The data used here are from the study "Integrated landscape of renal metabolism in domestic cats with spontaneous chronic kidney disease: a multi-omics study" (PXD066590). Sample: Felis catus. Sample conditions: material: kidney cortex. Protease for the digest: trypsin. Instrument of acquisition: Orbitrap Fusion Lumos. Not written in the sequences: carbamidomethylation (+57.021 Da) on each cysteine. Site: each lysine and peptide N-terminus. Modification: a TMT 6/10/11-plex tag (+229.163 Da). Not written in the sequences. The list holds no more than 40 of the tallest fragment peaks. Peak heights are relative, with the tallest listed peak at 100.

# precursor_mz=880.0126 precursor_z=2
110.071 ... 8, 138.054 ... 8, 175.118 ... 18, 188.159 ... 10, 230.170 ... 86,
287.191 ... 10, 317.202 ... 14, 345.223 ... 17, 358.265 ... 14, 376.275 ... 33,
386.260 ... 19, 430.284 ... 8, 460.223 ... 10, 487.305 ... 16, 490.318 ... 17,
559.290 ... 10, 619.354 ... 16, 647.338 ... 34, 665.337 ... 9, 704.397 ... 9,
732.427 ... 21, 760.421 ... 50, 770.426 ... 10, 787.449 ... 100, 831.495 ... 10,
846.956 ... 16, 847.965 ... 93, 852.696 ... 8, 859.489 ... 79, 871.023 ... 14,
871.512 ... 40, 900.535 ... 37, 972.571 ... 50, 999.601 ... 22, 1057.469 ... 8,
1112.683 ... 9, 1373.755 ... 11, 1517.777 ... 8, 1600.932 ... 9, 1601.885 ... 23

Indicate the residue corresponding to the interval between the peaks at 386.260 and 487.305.
Difference 101.045, in line with threonine (T) (residue mass 101.048).

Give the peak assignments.
376.275 is y1; 490.318 is y2; 619.354 is y3; 787.449 is y5; 900.535 is y6; 999.601 is y7; 1112.683 is y8; 1373.755 is y10; 287.191 is b1; 386.260 is b2; 487.305 is b3; 647.338 is b4; 760.421 is b5; 859.489 is b6; 972.571 is b7; 770.426 is y5-NH3; 358.265 is a2; 732.427 is a5; 831.495 is a6; 230.170 is whole tag

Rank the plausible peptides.
1) GVTCIVLPAENK, 0.99

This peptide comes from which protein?
Lon protease homolog, mitochondrial (LONP1, A0ABI7ZML1), residues 907 to 918.